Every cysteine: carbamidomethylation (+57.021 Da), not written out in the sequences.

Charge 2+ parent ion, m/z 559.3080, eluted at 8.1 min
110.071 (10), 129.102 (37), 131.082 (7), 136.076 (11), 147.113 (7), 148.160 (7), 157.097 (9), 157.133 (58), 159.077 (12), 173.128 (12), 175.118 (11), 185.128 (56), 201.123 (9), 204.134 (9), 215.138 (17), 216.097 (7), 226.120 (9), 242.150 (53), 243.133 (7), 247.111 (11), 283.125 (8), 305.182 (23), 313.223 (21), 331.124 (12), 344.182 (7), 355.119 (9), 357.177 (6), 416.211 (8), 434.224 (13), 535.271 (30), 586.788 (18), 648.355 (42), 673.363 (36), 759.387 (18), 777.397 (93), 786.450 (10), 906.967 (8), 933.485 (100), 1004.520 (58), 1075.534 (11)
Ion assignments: 129.102 -> y1-18; 131.082 -> int TG-28; 147.113 -> y1; 157.097 -> int GV; 157.133 -> a2; 159.077 -> int TG; 185.128 -> b2; 204.134 -> y2; 215.138 -> int LT; 242.150 -> b3; 243.133 -> int EL; 305.182 -> y3; 344.182 -> int ELT; 357.177 -> int AGVE; 416.211 -> y4-18; 434.224 -> y4; 535.271 -> y5; 648.355 -> y6; 759.387 -> y7-18; 777.397 -> y7; 933.485 -> y9; 1004.520 -> y10
Possible identities:
1. LAGVELTETGK: confident, 99%
Modifications: none | Elemental formula: C48H84N12O18 | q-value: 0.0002 | Order not fixed by the main ion series: none

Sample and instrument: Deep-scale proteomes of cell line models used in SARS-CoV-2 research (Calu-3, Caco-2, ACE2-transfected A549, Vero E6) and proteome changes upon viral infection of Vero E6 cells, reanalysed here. Protease for the digest: trypsin. Measured on Orbitrap Fusion Lumos.